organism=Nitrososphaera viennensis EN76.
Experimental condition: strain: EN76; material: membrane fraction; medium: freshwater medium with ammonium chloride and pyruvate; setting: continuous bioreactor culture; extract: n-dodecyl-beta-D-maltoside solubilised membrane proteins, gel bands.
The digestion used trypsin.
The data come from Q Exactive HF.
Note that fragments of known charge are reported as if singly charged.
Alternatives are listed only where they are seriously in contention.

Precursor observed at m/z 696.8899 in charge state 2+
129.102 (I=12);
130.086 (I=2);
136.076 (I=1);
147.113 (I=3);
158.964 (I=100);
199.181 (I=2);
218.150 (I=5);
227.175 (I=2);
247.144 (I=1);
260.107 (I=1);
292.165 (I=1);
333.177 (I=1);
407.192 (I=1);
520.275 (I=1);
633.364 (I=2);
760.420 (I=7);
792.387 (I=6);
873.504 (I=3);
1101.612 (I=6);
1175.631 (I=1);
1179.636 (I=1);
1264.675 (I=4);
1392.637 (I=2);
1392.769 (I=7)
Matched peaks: 147.113 y1 +K, 218.150 y2 +A, 333.177 y3 +D, 760.420 y7, 873.504 y8 +I, 1101.612 y10 +DL, 1264.675 y11 +Y, 292.165 b2 +KY, 407.192 b3 +D, 520.275 b4 +L, 633.364 b5 +I, 1175.631 b10, 129.102 y1-H2O, 130.086 y1-NH3, 1392.769 prec, 136.076 immonium Y
Suggested sequence: KYDLISLNLDAK
How sure: confident, 99%
Lower-ranked matches: -
Formula: C63H105N15O20 | Mass error: -0.6 ppm | Intensity explained: 33% | Bond coverage: 8 of 11 | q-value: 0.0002 | Source protein: Cation diffusion facilitator family transporter (NVIE_010720, A0A060HF83) | Position in protein: 142-153 | Stretches of unproven order: S6-L9